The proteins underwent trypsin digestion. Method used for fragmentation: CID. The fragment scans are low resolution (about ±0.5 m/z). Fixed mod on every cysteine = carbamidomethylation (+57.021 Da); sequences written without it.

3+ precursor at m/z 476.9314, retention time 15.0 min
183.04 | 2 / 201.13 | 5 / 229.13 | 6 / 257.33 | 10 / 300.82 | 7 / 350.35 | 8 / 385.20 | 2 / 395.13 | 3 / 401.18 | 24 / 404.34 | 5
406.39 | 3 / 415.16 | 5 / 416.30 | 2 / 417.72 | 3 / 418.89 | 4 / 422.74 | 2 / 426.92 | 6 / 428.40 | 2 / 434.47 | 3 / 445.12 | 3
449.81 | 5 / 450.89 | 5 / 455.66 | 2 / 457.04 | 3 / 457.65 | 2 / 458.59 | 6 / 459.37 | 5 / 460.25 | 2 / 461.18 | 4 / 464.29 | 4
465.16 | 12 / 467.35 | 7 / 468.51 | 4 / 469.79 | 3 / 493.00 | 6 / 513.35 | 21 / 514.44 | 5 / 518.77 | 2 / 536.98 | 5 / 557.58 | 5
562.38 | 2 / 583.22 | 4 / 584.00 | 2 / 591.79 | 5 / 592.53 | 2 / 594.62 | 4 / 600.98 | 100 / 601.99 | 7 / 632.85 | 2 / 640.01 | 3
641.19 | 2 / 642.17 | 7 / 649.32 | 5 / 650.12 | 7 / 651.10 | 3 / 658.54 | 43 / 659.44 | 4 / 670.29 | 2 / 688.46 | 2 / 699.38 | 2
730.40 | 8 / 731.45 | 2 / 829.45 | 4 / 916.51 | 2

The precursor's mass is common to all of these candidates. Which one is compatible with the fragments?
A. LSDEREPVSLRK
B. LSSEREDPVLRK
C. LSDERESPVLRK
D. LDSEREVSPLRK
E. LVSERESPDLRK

(D)
Matched b and y ion counts: 14 for A, 6 for B, 14 for C, 18 for D and 6 for E.

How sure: 99%
Peak assignments:
y10^2	600.98
y11^2	658.54
y10^3	401.18
y4	513.35
y4^2	257.33
b6	730.40
y6^2	350.35
b2	229.13
y8^2	493.00
y4 M+1	514.44
a2	201.13
b7	829.45
b4	445.12
b8	916.51
b6 M+1	731.45